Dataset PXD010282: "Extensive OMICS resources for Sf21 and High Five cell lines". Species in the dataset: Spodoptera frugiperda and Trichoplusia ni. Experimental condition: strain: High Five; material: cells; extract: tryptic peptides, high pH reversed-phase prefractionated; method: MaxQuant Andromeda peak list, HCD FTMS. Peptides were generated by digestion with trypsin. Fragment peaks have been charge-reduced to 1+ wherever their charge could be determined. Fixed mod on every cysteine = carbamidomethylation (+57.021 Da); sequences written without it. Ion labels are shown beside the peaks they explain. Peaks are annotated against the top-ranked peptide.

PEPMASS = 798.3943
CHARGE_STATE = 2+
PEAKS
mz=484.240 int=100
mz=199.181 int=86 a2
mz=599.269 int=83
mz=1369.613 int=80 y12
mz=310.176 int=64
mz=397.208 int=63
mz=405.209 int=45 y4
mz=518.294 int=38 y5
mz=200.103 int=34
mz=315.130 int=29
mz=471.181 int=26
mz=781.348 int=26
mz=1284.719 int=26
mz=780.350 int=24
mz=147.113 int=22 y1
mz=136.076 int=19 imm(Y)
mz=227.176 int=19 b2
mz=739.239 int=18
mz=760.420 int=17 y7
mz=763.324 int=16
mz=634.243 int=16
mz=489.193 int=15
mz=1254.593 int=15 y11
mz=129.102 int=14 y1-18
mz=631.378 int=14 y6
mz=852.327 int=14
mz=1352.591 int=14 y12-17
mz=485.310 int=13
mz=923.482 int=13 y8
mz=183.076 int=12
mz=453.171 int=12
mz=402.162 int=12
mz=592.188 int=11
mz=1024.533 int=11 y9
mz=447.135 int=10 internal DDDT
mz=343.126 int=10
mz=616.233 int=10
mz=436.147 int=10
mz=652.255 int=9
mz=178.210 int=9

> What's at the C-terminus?
Lysine, K.

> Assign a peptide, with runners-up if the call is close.
IIDDDTYEIISNGK (prob. 99%)

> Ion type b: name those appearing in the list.
b2.

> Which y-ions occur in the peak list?
y1, y4, y5, y6, y7, y8, y9, y11 and y12.

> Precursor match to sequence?
The error is +0.9 ppm, given a calculated m/z of 798.3936.

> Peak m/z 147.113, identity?
m/z 147.113 is assigned as y1, that is, the last residue (K), charge 1+.